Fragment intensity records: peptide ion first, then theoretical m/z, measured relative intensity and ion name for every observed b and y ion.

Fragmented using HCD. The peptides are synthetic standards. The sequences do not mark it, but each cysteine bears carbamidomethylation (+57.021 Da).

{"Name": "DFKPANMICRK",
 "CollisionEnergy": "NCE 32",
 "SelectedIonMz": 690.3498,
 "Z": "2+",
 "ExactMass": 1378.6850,
 "peaks": [[147.113, 1, "y1"], [263.103, 2, "b2"], [391.198, 2, "b3"], [463.245, 2, "y3"], [488.250, 2, "b4"], [495.255, 23, "y8++"], [559.302, 16, "y9++"], [576.329, 2, "y4"], [617.297, 2, "b10++"], [632.836, 7, "y10++"], [707.369, 3, "y5"], [821.412, 6, "y6"], [892.449, 7, "y7"], [989.502, 100, "y8"], [1117.597, 2, "y9"]]}

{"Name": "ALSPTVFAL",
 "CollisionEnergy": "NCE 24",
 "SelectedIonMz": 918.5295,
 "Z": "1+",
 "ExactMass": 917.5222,
 "peaks": [[272.160, 2, "b3"], [350.207, 2, "y3"], [369.213, 3, "b4"], [449.276, 4, "y4"], [470.261, 10, "b5"], [569.329, 88, "b6"], [647.376, 100, "y6"], [716.398, 81, "b7"], [734.408, 39, "y7"], [787.435, 88, "b8"]]}

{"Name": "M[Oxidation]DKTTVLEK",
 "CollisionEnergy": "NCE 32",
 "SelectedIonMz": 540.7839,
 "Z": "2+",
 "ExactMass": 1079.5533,
 "peaks": [[147.113, 100, "y1"], [263.070, 23, "b2"], [276.155, 50, "y2"], [346.668, 6, "b6++"], [389.239, 24, "y3"], [391.165, 6, "b3"], [409.753, 18, "y7++"], [467.266, 9, "y8++"], [488.308, 10, "y4"], [492.212, 6, "b4"], [589.356, 18, "y5"], [593.260, 5, "b5"], [690.403, 69, "y6"], [692.328, 38, "b6"], [805.412, 23, "b7"], [818.498, 27, "y7"], [933.525, 10, "y8"], [934.455, 13, "b8"]]}

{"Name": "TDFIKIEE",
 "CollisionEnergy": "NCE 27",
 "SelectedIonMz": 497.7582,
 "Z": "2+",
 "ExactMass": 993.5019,
 "peaks": [[148.060, 32, "y1"], [217.082, 100, "b2"], [277.103, 5, "y2"], [364.150, 27, "b3"], [389.721, 11, "y6++"], [390.187, 3, "y3"], [424.232, 5, "b7++"], [477.234, 6, "b4"], [518.282, 55, "y4"], [605.329, 2, "b5"], [631.366, 67, "y5"], [718.413, 8, "b6"], [778.435, 92, "y6"], [847.456, 10, "b7"], [893.461, 20, "y7"]]}

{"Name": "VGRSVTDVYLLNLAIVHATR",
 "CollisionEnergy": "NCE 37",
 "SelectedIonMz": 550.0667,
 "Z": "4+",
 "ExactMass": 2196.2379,
 "peaks": [[175.119, 6, "y1"], [242.635, 7, "y4++"], [276.167, 4, "y2"], [292.169, 4, "y5++"], [294.184, 1, "y8+++"], [313.198, 2, "b3"], [347.204, 12, "y3"], [348.711, 4, "y6++"], [358.190, 14, "b7++"], [384.230, 9, "y7++"], [400.230, 2, "b4"], [407.725, 3, "b8++"], [440.772, 8, "y8++"], [484.263, 32, "y4"], [497.793, 10, "y9++"], [499.299, 3, "b5"], [554.335, 9, "y10++"], [583.331, 41, "y5"], [600.346, 4, "b6"], [602.340, 1, "b11++"], [610.877, 3, "y11++"], [696.415, 39, "y6"], [715.373, 100, "b7"], [751.422, 2, "b14++"], [767.452, 48, "y7"], [814.442, 42, "b8"], [880.536, 15, "y8"], [977.505, 26, "b9"], [994.579, 16, "y9"], [1090.589, 6, "b10"], [1107.663, 5, "y10"]]}

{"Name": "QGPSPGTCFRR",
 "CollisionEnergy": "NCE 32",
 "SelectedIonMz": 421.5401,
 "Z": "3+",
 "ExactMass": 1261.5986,
 "peaks": [[175.119, 18, "y1"], [186.087, 3, "b2"], [370.187, 5, "y5++"], [398.698, 19, "y6++"], [447.224, 100, "y7++"], [490.740, 32, "y8++"], [539.267, 30, "y9++"], [567.777, 12, "y10++"]]}

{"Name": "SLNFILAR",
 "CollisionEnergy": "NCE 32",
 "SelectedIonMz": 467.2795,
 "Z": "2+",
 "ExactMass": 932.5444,
 "peaks": [[175.119, 13, "y1"], [201.123, 25, "b2"], [246.156, 9, "y2"], [315.166, 10, "b3"], [359.240, 32, "y3"], [462.235, 3, "b4"], [472.324, 42, "y4"], [619.393, 40, "y5"], [733.436, 100, "y6"]]}

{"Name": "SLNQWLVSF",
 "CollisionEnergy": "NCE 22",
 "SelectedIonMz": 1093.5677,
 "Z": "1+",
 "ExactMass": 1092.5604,
 "peaks": [[443.225, 9, "b4"], [629.304, 46, "b5"], [651.350, 11, "y5"], [742.388, 71, "b6"], [779.409, 5, "y6"], [841.457, 100, "b7"], [893.452, 8, "y7"], [928.489, 38, "b8"]]}

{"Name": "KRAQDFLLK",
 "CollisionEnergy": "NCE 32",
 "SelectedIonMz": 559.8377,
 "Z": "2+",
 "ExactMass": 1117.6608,
 "peaks": [[147.113, 97, "y1"], [260.197, 69, "y2"], [285.203, 6, "b2"], [300.167, 4, "b5++"], [356.240, 2, "b3"], [373.281, 9, "y3"], [373.701, 23, "b6++"], [430.243, 51, "b7++"], [484.299, 8, "b4"], [486.785, 20, "b8++"], [495.790, 6, "y8++"], [520.349, 35, "y4"], [599.326, 74, "b5"], [635.376, 1, "y5"], [746.394, 36, "b6"], [834.472, 7, "y7"], [859.478, 100, "b7"], [972.562, 64, "b8"], [990.573, 9, "y8"]]}

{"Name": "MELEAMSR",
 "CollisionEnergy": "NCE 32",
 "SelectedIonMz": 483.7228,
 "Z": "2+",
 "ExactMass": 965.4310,
 "peaks": [[175.119, 22, "y1"], [261.090, 61, "b2"], [262.151, 6, "y2"], [374.174, 7, "b3"], [393.191, 12, "y3"], [464.229, 44, "y4"], [593.271, 46, "y5"], [706.355, 100, "y6"], [835.398, 40, "y7"]]}

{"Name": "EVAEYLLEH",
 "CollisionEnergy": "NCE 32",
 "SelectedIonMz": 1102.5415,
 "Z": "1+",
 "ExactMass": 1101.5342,
 "peaks": [[156.077, 99, "y1"], [229.118, 17, "b2"], [285.119, 67, "y2"], [300.155, 35, "b3"], [398.203, 100, "y3"], [429.198, 67, "b4"], [511.287, 30, "y4"], [592.261, 62, "b5"], [674.351, 27, "y5"], [705.345, 65, "b6"], [818.429, 22, "b7"]]}

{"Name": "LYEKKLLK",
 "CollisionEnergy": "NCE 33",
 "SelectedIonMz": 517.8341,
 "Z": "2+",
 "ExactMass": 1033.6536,
 "peaks": [[147.113, 48, "y1"], [260.197, 25, "y2"], [277.155, 32, "b2"], [373.281, 23, "y3"], [379.760, 6, "y6++"], [406.197, 7, "b3"], [461.292, 73, "y7++"], [501.376, 28, "y4"], [534.292, 5, "b4"], [629.471, 43, "y5"], [662.387, 26, "b5"], [758.513, 100, "y6"], [775.471, 40, "b6"], [888.555, 16, "b7"], [921.577, 53, "y7"]]}